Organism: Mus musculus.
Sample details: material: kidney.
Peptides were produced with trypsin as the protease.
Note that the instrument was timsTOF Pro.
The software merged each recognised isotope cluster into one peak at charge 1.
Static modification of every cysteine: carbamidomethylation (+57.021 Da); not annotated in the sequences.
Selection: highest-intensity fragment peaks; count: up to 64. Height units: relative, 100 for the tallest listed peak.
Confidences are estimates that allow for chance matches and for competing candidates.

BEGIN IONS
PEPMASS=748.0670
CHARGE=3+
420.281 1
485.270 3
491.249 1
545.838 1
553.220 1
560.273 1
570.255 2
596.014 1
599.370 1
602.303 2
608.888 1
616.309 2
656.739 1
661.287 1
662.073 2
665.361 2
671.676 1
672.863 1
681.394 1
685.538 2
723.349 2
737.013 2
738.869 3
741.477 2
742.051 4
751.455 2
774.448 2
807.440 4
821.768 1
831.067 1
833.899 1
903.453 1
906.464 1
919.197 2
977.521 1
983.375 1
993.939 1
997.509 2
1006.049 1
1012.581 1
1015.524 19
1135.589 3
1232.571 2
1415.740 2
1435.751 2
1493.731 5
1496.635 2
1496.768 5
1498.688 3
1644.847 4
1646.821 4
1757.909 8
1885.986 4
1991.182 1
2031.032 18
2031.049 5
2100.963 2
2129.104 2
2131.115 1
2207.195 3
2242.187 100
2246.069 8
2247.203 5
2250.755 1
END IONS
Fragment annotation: 665.361 [y_4]; 807.440 [y_6 +AA]; 1015.524 [y_8 +HA]; 616.309 [y_10 2+ +ES]; 1415.740 [y_12 +AL]; 1644.847 [y_14 +TQ]; 1757.909 [y_15 +L]; 1885.986 [y_16 +Q]; 2129.104 [y_19 +VGS]; 485.270 [b_5]; 1435.751 [b_14]; 997.509 [y_8-H2O]; 681.394 [b_7-H2O]; 742.051 [parent-H2O 3+]; 2242.187 [parent]; 491.249 [internal FK(+86.04)E]
Matches:
1) LVGSQLTQALESHAAAFK(+86.04)ER (prob. 0.35)
Neutral mass: 2241.179 Da